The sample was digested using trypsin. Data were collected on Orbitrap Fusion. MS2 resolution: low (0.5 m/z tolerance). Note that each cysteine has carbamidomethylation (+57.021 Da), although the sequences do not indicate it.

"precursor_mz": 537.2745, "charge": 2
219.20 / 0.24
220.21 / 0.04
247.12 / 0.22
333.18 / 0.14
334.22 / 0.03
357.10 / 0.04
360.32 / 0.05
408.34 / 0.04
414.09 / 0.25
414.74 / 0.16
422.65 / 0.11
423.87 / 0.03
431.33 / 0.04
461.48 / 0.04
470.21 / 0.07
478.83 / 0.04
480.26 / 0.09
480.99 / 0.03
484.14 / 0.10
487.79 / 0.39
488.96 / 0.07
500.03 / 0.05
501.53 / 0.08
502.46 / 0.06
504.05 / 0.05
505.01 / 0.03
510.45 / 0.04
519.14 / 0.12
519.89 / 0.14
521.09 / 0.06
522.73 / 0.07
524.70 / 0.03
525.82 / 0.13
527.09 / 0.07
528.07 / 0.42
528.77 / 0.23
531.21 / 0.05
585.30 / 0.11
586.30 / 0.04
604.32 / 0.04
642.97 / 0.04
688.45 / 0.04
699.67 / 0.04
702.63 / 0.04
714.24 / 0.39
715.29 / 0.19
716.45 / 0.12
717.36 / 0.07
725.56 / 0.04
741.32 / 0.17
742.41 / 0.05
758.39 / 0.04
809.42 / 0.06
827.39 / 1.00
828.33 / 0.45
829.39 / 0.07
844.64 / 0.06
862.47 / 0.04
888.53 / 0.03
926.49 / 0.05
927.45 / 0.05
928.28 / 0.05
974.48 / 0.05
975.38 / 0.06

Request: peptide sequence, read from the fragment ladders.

The precursor ion at m/z 537.2745 carries charge 2+, so its neutral mass is 1072.534 Da.

Here is the y series, read from the C-terminus and starting from water plus a proton (19.018):
y2 333.18: +314.16 = a gap that may be K/Q + W (this step gives no order)
y3 470.21: +137.03 = H
y4 585.30: +115.09 = D
y5 714.24: +128.94 = E
y6 827.39: +113.15 = L/I
y7 974.48: +147.09 = F
From the last y ion to the whole peptide (MH+): 99.06 = V

From a start of one proton (1.007), the b ions read from the N-terminal end:
b2 247.12: +246.11 = a gap that may be D + M, or F + V, or M(+15.99) + V (this step gives no order)
b3 360.32: +113.20 = L/I
b5 604.32: +244.00 = a gap that may be D + E, or F + P, or L/I + M, or M(+15.99) + P (this step gives no order)
b6 741.32: +137.00 = H
b7 927.45: +186.13 = W
The gap from the last b ion to the whole peptide (MH+, less water) is 128.08, which corresponds to K/Q

The peptide assignment is VFIEDHWK, for which the calculated mass is 1072.534 Da. These steps cannot tell L from I or K from Q.

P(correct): 99%
Fragment matches:
- 219.20: a2
- 247.12: b2
- 333.18: y2
- 360.32: b3
- 414.09: y6++
- 470.21: y3
- 487.79: y7++
- 528.07: p-H2O++
- 585.30: y4
- 604.32: b5
- 714.24: y5
- 715.29: y5 M+1
- 741.32: b6
- 742.41: b6 M+1
- 809.42: y6-H2O
- 827.39: y6
- 828.33: y6 M+1
- 927.45: b7
- 974.48: y7